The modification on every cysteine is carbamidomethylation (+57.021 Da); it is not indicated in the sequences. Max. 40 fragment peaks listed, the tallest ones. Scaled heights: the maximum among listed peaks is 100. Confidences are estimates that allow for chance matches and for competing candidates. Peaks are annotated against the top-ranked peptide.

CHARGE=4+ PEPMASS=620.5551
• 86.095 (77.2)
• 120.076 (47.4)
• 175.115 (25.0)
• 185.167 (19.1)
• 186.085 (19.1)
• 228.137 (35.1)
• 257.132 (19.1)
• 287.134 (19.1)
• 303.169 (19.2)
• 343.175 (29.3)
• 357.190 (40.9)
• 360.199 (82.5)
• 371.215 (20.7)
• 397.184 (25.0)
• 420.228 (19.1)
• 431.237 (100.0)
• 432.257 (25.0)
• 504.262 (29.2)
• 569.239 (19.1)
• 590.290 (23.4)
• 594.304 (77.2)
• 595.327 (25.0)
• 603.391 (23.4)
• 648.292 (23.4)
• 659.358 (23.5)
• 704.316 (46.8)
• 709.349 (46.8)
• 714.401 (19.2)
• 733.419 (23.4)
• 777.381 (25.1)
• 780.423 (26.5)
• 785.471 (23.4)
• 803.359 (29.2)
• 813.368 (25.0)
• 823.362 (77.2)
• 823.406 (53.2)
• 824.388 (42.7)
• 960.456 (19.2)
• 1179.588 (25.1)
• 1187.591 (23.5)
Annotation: {"y4": 431.237, "y3": 360.199, "immonium L/I": 86.095, "y5": 594.304, "y7": 823.362, "y3-NH3": 343.175, "b7": 813.368, "b6-H2O": 648.292}
Candidate peptides:
- FTSCVAFFNILNELNDYAGQR (fairly high, 90%)
Mods: only the fixed ones; Molecular formula: C111H163N29O34S; Matched intensity: 36%; Backbone bonds with an ion: 5 of 20; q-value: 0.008; Protein: Formin-binding protein 1-like (FNBP1L, Q5T0N5); Position in protein: 66-86; Taxon: Homo sapiens; Precursor neutral mass: 2478.191 Da; Order not fixed by the main ion series: F1-F7, F8-L14, N15-D16, G19-R21

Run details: The sample analysed here came from Homo sapiens. Recorded for this sample: strain: 414C2 induced pluripotent stem cell line; material: cells. The proteins underwent trypsin digestion. For these measurements the instrument was TripleTOF 5600.